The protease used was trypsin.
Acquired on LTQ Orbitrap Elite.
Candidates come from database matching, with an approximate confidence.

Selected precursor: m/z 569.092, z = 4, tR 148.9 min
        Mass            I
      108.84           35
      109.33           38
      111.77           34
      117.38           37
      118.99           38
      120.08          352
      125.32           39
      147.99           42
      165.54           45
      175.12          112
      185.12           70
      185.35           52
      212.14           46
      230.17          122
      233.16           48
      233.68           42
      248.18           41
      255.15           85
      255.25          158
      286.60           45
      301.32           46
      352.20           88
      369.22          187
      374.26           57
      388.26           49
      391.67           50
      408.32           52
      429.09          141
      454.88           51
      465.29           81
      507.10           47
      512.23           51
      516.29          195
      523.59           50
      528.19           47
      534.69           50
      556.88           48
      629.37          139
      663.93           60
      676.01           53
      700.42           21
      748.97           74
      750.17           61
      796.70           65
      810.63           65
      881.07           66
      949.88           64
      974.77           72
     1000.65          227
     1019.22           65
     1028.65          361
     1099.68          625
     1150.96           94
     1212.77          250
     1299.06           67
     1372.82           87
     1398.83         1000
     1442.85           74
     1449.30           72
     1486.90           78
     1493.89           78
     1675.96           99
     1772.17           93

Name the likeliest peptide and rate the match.
(+229.16)-STK(+229.16)PGVAIADFVIFPPR (99%)

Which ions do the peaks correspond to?
175.12 [y1]; 369.22 [y3]; 185.12 [y3(2+)]; 516.29 [y4]; 629.37 [y5]; 388.26 [b3(2+)]; 465.29 [b5(2+)]; 1028.65 [b6]; 1099.68 [b7]; 1212.77 [b8]; 1398.83 [b10]; 255.15 [y2-NH3]; 352.20 [y3-NH3]; 1000.65 [a6]; 120.08 [F immonium]; 230.17 [tag ion]

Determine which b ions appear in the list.
b3, b5, b6, b7, b8 and b10.

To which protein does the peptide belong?
Homogentisate 1,2-dioxygenase (A0A3Q2CKA6), residues 305 to 321.